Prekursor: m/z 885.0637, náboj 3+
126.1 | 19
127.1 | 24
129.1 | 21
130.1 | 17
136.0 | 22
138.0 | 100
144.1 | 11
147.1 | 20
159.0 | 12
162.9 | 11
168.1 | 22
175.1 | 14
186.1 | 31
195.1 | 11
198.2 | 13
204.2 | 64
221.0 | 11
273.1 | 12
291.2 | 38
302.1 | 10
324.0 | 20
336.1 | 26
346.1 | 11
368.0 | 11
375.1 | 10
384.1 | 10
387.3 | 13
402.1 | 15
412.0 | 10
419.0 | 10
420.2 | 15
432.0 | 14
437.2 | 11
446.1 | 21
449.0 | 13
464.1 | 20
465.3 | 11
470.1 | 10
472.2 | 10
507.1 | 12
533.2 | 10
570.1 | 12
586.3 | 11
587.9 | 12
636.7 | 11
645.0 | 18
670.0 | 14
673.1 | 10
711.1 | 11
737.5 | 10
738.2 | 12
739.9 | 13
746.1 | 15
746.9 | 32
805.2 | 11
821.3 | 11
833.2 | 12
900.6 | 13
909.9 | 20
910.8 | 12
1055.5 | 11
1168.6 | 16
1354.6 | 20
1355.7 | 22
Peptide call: [+42.0106]-DKM[+15.9949]NQYSSS[+79.9663]GELERSLSDVEIK
Probability: 0.40
Runners-up: [+42.0106]-DKM[+15.9949]NQYS[+79.9663]SSGELERSLSDVEIK (confidence 0.25); [+42.0106]-DKM[+15.9949]NQYSS[+79.9663]SGELERSLSDVEIK (confidence 0.20); [+42.0106]-DKM[+15.9949]NQY[+79.9663]SSSGELERSLSDVEIK (confidence 0.10)
From protein: Xin actin-binding repeat-containing protein 2 (Xirp2, Q4U4S6)
Location: 2176-2197
Species: Mus musculus
Peaks accounted for, assuming the first:
126.1 | 19 = unknown
127.1 | 24 = unknown
129.1 | 21 = y(1)-H2O
130.1 | 17 = unknown
136.0 | 22 = Imm-Y
138.0 | 100 = unknown
144.1 | 11 = unknown
147.1 | 20 = y(1)
159.0 | 12 = unknown
162.9 | 11 = unknown
168.1 | 22 = unknown
175.1 | 14 = unknown
186.1 | 31 = unknown
195.1 | 11 = y(3)^2+
198.2 | 13 = unknown
204.2 | 64 = unknown
221.0 | 11 = unknown
273.1 | 12 = unknown
291.2 | 38 = unknown
302.1 | 10 = unknown
324.0 | 20 = unknown
336.1 | 26 = unknown
346.1 | 11 = unknown
368.0 | 11 = unknown
375.1 | 10 = unknown
384.1 | 10 = unknown
387.3 | 13 = unknown
402.1 | 15 = unknown
412.0 | 10 = unknown
419.0 | 10 = unknown
420.2 | 15 = unknown
432.0 | 14 = unknown
437.2 | 11 = unknown
446.1 | 21 = unknown
449.0 | 13 = unknown
464.1 | 20 = unknown
465.3 | 11 = unknown
470.1 | 10 = unknown
472.2 | 10 = unknown
507.1 | 12 = unknown
533.2 | 10 = unknown
570.1 | 12 = unknown
586.3 | 11 = y(5)-NH3
587.9 | 12 = unknown
636.7 | 11 = unknown
645.0 | 18 = y(11)^2+
670.0 | 14 = unknown
673.1 | 10 = unknown
711.1 | 11 = unknown
737.5 | 10 = unknown
738.2 | 12 = y(13)^2+
739.9 | 13 = b(12)^2+
746.1 | 15 = unknown
746.9 | 32 = unknown
805.2 | 11 = unknown
821.3 | 11 = y(14)^2+ or b(6)-NH3
833.2 | 12 = unknown
900.6 | 13 = unknown
909.9 | 20 = unknown
910.8 | 12 = unknown
1055.5 | 11 = unknown
1168.6 | 16 = unknown
1354.6 | 20 = unknown
1355.7 | 22 = unknown

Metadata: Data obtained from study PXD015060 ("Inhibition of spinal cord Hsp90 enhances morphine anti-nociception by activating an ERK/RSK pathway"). Species of origin: Mus musculus. Recorded for this sample: material: spinal cord lysate; extract: SDS-PAGE gel slice, in-gel trypsin digest. Instrument = Orbitrap Fusion Lumos. Fragments were measured at unit resolution, so match them within 0.5 m/z.